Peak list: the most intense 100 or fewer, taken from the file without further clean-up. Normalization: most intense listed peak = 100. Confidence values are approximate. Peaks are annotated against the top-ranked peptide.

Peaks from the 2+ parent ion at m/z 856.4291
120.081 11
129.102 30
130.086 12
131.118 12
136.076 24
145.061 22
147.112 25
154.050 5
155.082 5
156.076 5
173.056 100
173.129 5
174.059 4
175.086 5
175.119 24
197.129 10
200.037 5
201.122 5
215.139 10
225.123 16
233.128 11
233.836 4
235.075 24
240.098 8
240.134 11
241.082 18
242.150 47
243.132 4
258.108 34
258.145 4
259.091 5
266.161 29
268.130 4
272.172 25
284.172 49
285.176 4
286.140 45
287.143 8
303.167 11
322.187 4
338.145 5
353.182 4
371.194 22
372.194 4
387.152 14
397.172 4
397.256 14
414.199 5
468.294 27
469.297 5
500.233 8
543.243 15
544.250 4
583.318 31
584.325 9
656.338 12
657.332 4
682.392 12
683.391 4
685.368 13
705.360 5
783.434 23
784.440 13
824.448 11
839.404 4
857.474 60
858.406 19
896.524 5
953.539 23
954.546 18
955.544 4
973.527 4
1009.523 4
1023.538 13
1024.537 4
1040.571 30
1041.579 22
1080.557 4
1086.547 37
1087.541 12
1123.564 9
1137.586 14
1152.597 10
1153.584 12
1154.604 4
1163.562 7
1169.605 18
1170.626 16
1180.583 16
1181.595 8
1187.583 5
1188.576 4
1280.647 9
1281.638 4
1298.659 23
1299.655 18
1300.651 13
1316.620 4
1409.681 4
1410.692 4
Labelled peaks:
- y1 +K, 147.11
- y2 +H, 284.17
- y3 +L, 397.26
- y4 +A, 468.29
- y5 +D, 583.32
- y6 +V, 682.39
- y7 +T, 783.43
- y8 +L, 896.52
- y9 +G, 953.54
- y10 +S, 1040.57
- y11 +E, 1169.61
- y12 +E, 1298.66
- b1 +(+43.01)-E, 173.06
- b2 +L, 286.14
- b3 +Q, 414.20
- b4 +E, 543.24
- y1-H2O, 129.10
- y1-NH3, 130.09
- y2-H2O, 266.16
- y10-NH3, 1023.54
- y11-NH3, 1152.60
- y12-H2O, 1280.65
- y13-NH3, 1409.68
- b2-H2O, 268.13
- b3-NH3, 397.17
- b13-H2O, 1410.69
- a1, 145.06
- a2, 258.15
- internal-TV-CO, 173.13
- internal-LT-H2O, 197.13
- internal-TV, 201.12
- internal-LT, 215.14
- internal-QE-H2O, 240.10
- internal-EE-H2O, 241.08
- internal-LQ, 242.15
- internal-QE, 258.11
- internal-EE, 259.09
- internal-ALH, 322.19
- internal-LQE-H2O, 353.18
- internal-LQE, 371.19
- internal-QEE, 387.15
- internal-LQEE, 500.23
- b1 isotope, 174.06
- y2 isotope, 285.18
- b2 isotope, 287.14
- internal-LQE isotope, 372.19
- y4 isotope, 469.30
- b4 isotope, 544.25
- y5 isotope, 584.33
- y6 isotope, 683.39
- y7 isotope, 784.44
- y9 isotope, 954.55
- y9 2nd isotope, 955.54
- y10-NH3 isotope, 1024.54
- y10 isotope, 1041.58
- y12 isotope, 1299.66
- y12 2nd isotope, 1300.65
Leading candidate: (+43.01)-ELQEESGLTVDALHK
P(correct): 0.99
Modifications: carbamylation on the N-terminus | Precursor mass error: +0.7 ppm | Explained intensity: 65% | Organism: Homo sapiens | Observed mass: 1710.844 Da | Order taken from the database: none

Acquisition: The specimen is from Homo sapiens. Conditions of this sample: material: lung tissue; clinical group: lung squamous cell carcinoma tumor; method: label-free LC-MS/MS, Q Exactive, basic reversed-phase fractionation; fraction: bRPLC fraction 03. Proteins were cut into peptides with trypsin. Precursor fragmentation: HCD.